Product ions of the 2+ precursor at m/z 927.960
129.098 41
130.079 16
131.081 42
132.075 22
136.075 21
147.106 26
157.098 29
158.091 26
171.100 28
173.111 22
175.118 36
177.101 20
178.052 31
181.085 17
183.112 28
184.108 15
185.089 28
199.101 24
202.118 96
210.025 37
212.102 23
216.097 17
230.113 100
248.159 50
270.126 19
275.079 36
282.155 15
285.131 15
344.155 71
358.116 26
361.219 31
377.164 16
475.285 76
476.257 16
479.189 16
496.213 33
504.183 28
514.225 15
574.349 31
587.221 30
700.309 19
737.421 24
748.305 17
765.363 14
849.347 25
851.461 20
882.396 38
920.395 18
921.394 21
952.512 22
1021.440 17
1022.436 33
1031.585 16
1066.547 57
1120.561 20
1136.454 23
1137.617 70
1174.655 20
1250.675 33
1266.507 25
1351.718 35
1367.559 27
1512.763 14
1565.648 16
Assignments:
  131.081 a1
  136.075 imm. Y
  202.118 a2
  212.102 b2-H2O
  216.097 internal NT
  230.113 b2
  248.159 y2
  275.079 internal NC(+57.02)
  344.155 b3
  475.285 y4
  504.183 b4
  574.349 y5
  587.221 b5-H2O
  700.309 b6-H2O
  737.421 y6
  851.461 y7
  952.512 y8
  1066.547 y9
  1120.561 y10-NH3
  1250.675 y11
  1351.718 y12
Leading candidate: (+57.02)-TANC(+57.02)TLANTNYVNITK, probability 0.70

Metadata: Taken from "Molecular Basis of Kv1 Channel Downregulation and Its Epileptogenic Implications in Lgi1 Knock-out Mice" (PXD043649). The sample material stems from Mus musculus. Conditions of this sample: extract: anti-Kv1.2 immunoprecipitate (CHAPS-solubilised). Proteins were proteolysed with trypsin. The experiment used Q Exactive as its mass spectrometer.